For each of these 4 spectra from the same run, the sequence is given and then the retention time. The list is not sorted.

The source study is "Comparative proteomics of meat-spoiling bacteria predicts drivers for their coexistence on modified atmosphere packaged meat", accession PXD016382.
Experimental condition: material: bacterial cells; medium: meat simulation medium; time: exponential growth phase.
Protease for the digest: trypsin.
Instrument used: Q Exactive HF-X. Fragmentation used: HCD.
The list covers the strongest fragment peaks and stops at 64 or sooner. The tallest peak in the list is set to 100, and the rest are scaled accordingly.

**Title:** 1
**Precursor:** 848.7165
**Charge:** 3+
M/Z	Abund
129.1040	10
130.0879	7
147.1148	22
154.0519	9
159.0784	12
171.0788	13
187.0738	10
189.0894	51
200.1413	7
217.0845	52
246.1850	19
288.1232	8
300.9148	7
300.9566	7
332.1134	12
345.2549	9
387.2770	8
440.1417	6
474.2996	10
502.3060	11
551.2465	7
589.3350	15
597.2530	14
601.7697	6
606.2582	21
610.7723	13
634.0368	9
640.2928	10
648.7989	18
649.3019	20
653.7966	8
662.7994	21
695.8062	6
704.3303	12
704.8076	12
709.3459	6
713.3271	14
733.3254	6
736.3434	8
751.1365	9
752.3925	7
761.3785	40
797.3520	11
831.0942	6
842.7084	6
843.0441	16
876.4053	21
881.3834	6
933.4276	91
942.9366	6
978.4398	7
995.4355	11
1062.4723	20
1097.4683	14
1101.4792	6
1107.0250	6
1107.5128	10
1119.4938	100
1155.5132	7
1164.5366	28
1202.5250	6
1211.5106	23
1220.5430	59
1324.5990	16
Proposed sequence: SEDGSIAHQGDNLTGEGDGDDEVVK (secure, 99%)
Explained peaks: y(1)-H2O = 129.10; y(1)-NH3 = 130.09; y(1) = 147.11; internal TG = 159.08; internal GE = 187.07; a(2) = 189.09; b(2) = 217.08; y(2) = 246.19; internal TGE = 288.12; b(3) = 332.11; y(3) = 345.25; y(4) = 474.30; y(11)-H2O++ = 551.25; b(12)-H2O++ = 597.25; y(12)-H2O++ = 601.77; b(12)++ = 606.26; y(12)++ = 610.77; b(13)-H2O++ = 653.80; b(13)++ = 662.80; b(14)-NH3++ = 704.81; b(14)++ = 713.33; b(15)-NH3++ = 733.33; y(7) = 761.38; b(8) = 797.35; p-H2O+++ = 842.71; p-NH3+++ = 843.04; y(8) = 876.41; y(9) = 933.43; y(18)++ = 942.94; y(19)++ = 978.44; y(10) = 1062.47; b(11) = 1097.47; y(11)-H2O = 1101.48; y(22)++ = 1107.03; y(11) = 1119.49; y(23)-H2O++ = 1155.51; y(23)++ = 1164.54; y(12)-H2O = 1202.53; b(12) = 1211.51; y(12) = 1220.54; b(13) = 1324.60
Recorded at 37.7 min

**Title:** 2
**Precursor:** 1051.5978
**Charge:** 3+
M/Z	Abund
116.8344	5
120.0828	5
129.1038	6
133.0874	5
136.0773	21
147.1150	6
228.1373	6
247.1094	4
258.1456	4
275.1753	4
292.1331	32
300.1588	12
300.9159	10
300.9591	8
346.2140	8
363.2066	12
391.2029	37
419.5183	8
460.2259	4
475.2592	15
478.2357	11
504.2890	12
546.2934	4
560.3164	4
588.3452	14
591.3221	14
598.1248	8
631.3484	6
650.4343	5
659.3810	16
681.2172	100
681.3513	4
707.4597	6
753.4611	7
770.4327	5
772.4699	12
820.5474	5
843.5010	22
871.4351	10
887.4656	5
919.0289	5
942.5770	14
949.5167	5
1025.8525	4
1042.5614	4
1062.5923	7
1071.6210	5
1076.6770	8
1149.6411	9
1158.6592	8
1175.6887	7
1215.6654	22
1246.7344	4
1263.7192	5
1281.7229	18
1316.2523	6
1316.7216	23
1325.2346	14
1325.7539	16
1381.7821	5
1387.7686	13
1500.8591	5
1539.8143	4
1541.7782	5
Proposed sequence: GAYVISPQAGEKPAGILIATGSEVALAIEAQK (secure, 99%)
Explained peaks: y(1)-H2O = 129.10; immonium Y = 136.08; y(1) = 147.12; y(2)-NH3 = 258.15; y(2) = 275.18; b(3) = 292.13; internal EVA = 300.16; y(3) = 346.21; a(4) = 363.21; b(4) = 391.20; y(4) = 475.26; b(5) = 504.29; y(5) = 588.35; b(6) = 591.32; y(6) = 659.38; b(16)++ = 770.43; y(7) = 772.47; y(8) = 843.50; b(9) = 887.47; b(19)++ = 919.03; y(9) = 942.58; y(10) = 1071.62; y(11) = 1158.66; y(12) = 1215.67; y(26)++ = 1281.72; y(27)-H2O++ = 1316.25; y(13) = 1316.72; y(27)++ = 1325.23; y(28)++ = 1381.78; y(14) = 1387.77; y(15) = 1500.86; b(16) = 1539.81
Recorded at 65.6 min

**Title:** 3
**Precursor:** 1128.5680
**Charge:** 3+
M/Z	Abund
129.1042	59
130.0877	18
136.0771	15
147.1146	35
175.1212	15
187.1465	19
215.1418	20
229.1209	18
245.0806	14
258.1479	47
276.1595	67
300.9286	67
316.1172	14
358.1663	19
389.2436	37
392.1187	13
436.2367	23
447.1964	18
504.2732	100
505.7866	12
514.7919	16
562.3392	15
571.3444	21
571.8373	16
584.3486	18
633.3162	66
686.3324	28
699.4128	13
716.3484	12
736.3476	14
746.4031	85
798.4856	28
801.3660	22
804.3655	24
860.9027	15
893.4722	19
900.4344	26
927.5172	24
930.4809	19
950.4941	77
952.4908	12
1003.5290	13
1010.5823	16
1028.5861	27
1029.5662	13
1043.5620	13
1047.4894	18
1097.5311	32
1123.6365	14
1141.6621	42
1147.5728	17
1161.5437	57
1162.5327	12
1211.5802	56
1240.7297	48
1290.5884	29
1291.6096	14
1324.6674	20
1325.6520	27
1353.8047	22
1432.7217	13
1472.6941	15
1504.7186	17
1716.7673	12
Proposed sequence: TLKLDQVETLVLDEADEM[+15.9949]LNM[+15.9949]GFLEDIEK (secure, 99%)
Explained peaks: y(1)-H2O = 129.10; y(1)-NH3 = 130.09; y(1) = 147.11; a(2) = 187.15; b(2) = 215.14; internal LD = 229.12; internal DE = 245.08; y(2)-H2O = 258.15; y(2) = 276.16; internal DEA = 316.12; internal LDE = 358.17; y(3) = 389.24; internal DEM[+15.9949] = 392.12; y(4) = 504.27; b(9)-H2O++ = 505.79; b(9)++ = 514.79; y(5) = 633.32; b(6) = 699.41; y(12)++ = 736.35; y(6) = 746.40; b(7) = 798.49; y(7) = 893.47; b(8) = 927.52; y(8) = 950.49; y(9) = 1097.53; b(10) = 1141.66; y(10)-CH4SO = 1147.57; y(10) = 1211.58; b(11) = 1240.73; y(11) = 1324.67; b(12) = 1353.80
Recorded at 69.2 min

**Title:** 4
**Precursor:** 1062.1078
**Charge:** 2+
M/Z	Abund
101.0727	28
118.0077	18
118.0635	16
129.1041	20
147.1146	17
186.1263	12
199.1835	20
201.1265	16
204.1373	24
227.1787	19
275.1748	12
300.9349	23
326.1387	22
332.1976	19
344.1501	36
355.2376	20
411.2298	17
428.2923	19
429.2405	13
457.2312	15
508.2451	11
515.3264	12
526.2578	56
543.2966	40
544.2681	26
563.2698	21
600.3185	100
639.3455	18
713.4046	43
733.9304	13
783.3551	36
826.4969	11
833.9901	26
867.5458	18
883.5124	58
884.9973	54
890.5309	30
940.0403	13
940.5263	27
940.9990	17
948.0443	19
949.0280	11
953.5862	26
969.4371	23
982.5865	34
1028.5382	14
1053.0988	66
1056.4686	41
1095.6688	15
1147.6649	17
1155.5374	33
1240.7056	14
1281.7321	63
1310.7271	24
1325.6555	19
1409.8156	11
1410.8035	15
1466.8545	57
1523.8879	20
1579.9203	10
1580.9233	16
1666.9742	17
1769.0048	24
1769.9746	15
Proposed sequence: EVDISIGKGEIVGLLGPNGAGK (secure, 99%)
Explained peaks: y(1)-H2O = 129.10; y(1) = 147.11; y(2)-H2O = 186.13; a(2) = 201.13; y(2) = 204.14; y(3) = 275.17; b(3)-H2O = 326.14; y(4) = 332.20; b(3) = 344.15; a(4) = 429.24; b(4) = 457.23; b(5)-H2O = 526.26; y(6) = 543.30; b(5) = 544.27; y(7) = 600.32; b(6)-H2O = 639.35; y(8) = 713.40; y(16)++ = 733.93; y(9) = 826.50; y(18)++ = 833.99; y(10) = 883.51; y(19)++ = 890.53; y(20)++ = 948.04; y(11) = 982.59; b(10) = 1028.54; p-H2O++ = 1053.10; y(12) = 1095.67; b(12) = 1240.71; y(14) = 1281.73; b(14) = 1410.80; y(16) = 1466.85; b(15) = 1523.89; b(16) = 1580.92; y(18) = 1666.97
Another precursor seems to contribute: LIQPTFIYGHPVEISPLAK, 2+, precursor 1062.11. Ions: b(2) = 227.18; b(3) = 355.24; y(4) = 428.29; y(5) = 515.33; y(9) = 953.59; y(11) = 1147.66; y(12) = 1310.73
Recorded at 55.8 min